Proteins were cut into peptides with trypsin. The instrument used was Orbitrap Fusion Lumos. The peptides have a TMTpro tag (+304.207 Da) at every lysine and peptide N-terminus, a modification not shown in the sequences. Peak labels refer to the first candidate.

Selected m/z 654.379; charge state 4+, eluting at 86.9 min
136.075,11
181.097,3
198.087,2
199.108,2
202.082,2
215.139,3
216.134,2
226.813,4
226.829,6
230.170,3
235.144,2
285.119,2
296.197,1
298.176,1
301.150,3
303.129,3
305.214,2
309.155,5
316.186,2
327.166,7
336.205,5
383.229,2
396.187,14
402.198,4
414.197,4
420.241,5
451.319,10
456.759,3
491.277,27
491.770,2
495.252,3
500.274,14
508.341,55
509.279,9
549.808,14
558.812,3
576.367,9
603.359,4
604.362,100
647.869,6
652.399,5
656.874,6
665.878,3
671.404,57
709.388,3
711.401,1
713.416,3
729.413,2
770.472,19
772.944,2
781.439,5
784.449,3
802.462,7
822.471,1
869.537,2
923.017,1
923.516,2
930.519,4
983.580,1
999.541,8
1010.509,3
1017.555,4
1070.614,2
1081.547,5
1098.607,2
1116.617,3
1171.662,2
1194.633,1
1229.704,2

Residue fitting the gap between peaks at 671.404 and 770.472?
The spacing comes out at 99.068. That corresponds to valine (V), residue mass 99.068.

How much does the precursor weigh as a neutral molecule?
2613.487 Da = 4 × (m/z − 1.00728).

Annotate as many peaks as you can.
451.319 is y1, 508.341 is y2, 671.404 is y3, 336.205 is y3²⁺, 770.472 is y4, 869.537 is y5, 983.580 is y6, 1070.614 is y7, 1171.662 is y8, 420.241 is b1, 491.277 is b2, 604.362 is b3, 802.462 is b5, 930.519 is b6, 1017.555 is b7, 1116.617 is b8, 1229.704 is b9, 784.449 is b5-H2O, 999.541 is b7-H2O, 1098.607 is b8-H2O, 576.367 is a3, 181.097 is int PT-H2O, 199.108 is int PT, 202.082 is int SN, 215.139 is int LT, 285.119 is int TSN-H2O, 298.176 is int TIT-H2O, 301.150 is int SNV, 303.129 is int TSN, 309.155 is int PTQ-H2O, 316.186 is int TIT, 327.166 is int PTQ, 383.229 is int AIPT, 402.198 is int TSNV, 414.197 is int PTQS, 136.075 is Y immonium, 305.214 is intact tag

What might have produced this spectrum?
DAIPTQSVLTITSNVVYGK
Reliability: confident, 99%

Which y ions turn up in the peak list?
y1, y2, y3, y4, y5, y6, y7 and y8.

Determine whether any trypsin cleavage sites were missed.
There are none.

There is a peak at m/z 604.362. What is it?
It is b3 at m/z 604.362: the first 3 residues (DAI), charge 1+.